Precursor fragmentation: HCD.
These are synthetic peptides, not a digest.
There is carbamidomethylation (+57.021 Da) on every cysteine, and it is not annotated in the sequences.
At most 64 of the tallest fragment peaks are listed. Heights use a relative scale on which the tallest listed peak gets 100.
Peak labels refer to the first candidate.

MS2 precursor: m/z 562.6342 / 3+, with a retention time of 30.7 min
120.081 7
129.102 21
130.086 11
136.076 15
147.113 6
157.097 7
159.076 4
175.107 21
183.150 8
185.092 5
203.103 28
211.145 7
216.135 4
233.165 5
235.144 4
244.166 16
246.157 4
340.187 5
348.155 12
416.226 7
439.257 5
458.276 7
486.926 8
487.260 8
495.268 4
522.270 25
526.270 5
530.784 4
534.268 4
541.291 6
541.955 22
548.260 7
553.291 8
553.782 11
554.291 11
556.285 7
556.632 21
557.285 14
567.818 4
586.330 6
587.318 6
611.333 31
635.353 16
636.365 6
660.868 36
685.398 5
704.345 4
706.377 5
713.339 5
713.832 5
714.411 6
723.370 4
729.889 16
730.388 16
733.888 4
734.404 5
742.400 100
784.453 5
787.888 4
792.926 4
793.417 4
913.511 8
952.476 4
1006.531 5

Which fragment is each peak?
imm. F at 120.081, imm. Y at 136.076, a2 at 175.107, b2-H2O at 185.092, b2 at 203.103, internal-SK at 216.135, y2 at 246.157, b3-H2O at 348.155, y13 3+ at 495.268, y4 at 522.270, p-H2O 3+ at 556.632, y10 2+ at 567.818, y11 2+ at 611.333, y5 at 635.353, y12 2+ at 660.868, y13-NH3 2+ at 733.888, y13 2+ at 742.400, y14 2+ at 792.926, b9 at 952.476, y9 at 1006.531

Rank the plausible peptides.
- TTYVSKSGQVIFEAR (99%)